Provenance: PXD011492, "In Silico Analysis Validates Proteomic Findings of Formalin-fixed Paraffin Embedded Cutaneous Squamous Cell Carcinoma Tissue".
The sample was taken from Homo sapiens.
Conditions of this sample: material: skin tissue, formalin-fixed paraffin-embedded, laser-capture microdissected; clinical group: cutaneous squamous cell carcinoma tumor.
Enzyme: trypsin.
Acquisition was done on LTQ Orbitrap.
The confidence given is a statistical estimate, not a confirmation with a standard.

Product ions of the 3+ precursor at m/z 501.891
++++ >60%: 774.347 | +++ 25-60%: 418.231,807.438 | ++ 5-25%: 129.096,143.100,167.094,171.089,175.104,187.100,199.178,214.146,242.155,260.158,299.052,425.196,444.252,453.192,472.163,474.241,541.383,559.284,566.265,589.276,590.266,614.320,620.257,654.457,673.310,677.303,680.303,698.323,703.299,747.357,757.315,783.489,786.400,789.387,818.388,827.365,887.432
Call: EFH[Carbamidomethyl]LNESGDPSSK (20%) or [Carbamidomethyl]-EFHLNESGDPSSK (15%)
Precursor neutral mass: 1502.651 Da
Assigned peaks under the best match:
y4+: 418.23
b3-H2O+: 453.19
b4-H2O+: 566.27
y6+: 590.27
y7+: 677.30
b5-H2O+: 680.30
b5+: 698.32
b6+: 827.37